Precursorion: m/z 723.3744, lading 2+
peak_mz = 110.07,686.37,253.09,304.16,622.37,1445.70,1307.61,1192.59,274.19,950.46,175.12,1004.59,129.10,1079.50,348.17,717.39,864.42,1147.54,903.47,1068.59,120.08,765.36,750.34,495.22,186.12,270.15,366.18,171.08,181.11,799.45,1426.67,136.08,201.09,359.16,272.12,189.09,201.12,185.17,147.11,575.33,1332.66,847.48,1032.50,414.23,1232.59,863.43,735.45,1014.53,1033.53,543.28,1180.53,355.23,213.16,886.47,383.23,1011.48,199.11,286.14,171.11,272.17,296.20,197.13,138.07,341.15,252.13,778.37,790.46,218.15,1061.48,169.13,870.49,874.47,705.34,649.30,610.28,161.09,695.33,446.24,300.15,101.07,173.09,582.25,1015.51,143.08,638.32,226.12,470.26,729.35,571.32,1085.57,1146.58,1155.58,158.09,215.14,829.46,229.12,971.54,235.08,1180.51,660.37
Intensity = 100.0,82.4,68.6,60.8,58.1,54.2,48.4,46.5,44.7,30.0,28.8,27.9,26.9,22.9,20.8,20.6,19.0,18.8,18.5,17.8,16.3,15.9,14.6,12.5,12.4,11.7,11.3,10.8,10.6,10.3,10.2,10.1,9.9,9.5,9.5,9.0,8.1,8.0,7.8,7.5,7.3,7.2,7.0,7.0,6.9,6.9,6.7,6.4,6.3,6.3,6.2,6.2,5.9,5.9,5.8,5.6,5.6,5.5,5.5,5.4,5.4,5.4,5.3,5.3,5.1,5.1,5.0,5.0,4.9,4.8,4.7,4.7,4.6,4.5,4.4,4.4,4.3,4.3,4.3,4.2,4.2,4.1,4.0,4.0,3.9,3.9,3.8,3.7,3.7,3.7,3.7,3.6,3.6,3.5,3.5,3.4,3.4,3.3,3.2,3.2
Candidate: LGKDEWGTIGDVR 0.90
Mods: none; Formula: C63H100N18O21; Calculated mass: 1444.7310 Da; Bonds covered: 10 of 12; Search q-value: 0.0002; Protein's organism: Streptomyces rimosus; Observed mass: 1444.734 Da; Residues the ladder does not order: T8-I9, G10-D11
Peak labels: y1-NH3 158.09; b2 171.11; y1 175.12; y2 274.19; b4 414.23; y4 446.24; b5 543.28; y11++ 638.32; y6 660.37; y7 717.39; b6 729.35; y8 903.47; y9 1032.50; y10 1147.54; y12 1332.66

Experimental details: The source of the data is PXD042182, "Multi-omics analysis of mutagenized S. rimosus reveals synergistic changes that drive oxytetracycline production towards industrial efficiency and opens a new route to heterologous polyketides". Sample species: Streptomyces rimosus subsp. rimosus. Proteins were digested with trypsin. The instrument in this experiment was Q Exactive HF. Fragment m/z values are singly charged equivalents where a charge could be assigned, and as recorded otherwise.